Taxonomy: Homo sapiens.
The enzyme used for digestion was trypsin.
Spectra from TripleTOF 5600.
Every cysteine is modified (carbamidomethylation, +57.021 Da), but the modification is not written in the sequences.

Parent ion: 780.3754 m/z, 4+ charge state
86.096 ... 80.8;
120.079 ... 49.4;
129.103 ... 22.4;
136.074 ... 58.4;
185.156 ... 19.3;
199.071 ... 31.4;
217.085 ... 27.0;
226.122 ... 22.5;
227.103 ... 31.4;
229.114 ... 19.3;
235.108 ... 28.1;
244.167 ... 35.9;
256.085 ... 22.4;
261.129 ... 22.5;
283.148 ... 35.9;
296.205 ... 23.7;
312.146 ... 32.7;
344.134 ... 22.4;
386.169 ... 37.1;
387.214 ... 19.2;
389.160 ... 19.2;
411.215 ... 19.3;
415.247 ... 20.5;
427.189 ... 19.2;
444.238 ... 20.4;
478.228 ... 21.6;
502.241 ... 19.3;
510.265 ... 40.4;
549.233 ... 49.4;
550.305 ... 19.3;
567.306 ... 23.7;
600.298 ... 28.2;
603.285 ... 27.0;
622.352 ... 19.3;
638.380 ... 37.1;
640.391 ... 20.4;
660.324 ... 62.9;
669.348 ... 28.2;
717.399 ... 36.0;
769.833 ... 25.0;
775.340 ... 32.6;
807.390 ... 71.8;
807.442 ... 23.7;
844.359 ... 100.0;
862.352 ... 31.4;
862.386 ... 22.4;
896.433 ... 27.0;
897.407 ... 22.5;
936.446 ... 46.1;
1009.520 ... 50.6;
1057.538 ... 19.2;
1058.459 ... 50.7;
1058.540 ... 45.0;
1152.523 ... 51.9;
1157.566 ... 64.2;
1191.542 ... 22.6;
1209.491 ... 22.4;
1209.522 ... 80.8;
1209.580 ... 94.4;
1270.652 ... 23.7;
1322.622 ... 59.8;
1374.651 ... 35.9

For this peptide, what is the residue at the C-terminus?
Arginine (R)

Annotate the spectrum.
mz,ion
660.324,y5
807.390,y6
936.446,y7
1152.523,y9
1209.522,y10
1322.622,y11
769.833,y13^2
549.233,b5
775.340,b7
862.352,b8
1058.459,b10
1157.566,b11
1270.652,b12
844.359,b8-18
199.071,internal ES-18
217.085,internal ES
227.103,internal PE
235.108,internal FS
386.169,internal PSSN
86.096,imm(L/I)
120.079,imm(F)
136.074,imm(Y)

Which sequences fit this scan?
YPSSNPESPVVIFYSEIGSEEFSNFHR
Confidence in the match: almost certain, 98%
Other contenders: none in contention